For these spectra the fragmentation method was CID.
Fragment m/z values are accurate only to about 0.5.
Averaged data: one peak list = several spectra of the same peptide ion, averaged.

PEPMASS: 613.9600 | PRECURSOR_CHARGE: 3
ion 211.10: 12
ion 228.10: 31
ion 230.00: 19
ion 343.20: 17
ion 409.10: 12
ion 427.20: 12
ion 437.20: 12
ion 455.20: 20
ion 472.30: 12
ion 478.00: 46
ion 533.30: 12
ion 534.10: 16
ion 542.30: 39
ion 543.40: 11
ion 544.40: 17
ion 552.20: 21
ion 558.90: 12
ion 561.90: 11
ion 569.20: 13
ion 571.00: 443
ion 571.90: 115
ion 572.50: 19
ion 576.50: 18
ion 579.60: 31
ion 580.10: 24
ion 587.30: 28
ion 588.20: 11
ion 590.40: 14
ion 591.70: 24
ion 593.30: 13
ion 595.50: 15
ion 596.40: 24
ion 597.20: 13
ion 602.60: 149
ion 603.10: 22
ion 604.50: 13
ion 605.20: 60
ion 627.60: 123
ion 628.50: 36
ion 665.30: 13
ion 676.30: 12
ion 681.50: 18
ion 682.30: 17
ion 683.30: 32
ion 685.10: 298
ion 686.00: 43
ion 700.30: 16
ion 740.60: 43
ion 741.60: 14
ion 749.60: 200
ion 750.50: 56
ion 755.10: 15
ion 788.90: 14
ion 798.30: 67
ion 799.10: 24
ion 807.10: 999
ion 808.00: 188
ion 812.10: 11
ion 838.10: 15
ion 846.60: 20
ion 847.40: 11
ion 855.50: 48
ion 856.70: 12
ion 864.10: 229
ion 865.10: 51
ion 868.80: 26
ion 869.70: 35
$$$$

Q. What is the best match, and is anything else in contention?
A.
#1 LNDEDLGEC(cam)LHQIQR (0.99)

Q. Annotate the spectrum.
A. y13++ (807.10) | y9++ (571.00) | y11++ (685.10) | y14++ (864.10) | y12++ (749.60) | y10++ (627.60) | y7++ (478.00) | y8++ (542.30) | b6-NH3 (683.30) | b2 (228.10) | b5 (587.30) | b4-NH3 (455.20) | b5 isotope (588.20)

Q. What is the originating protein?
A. Cubilin (Cubn, O70244), residues 70 to 84.

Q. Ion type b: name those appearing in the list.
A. b2 and b5.

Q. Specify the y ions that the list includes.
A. y7, y8, y9, y10, y11, y12, y13 and y14.

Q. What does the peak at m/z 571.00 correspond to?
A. Ion: y9++. m/z: 571.00. Corresponds to the last 9 residues (GECLHQIQR), charge 2+.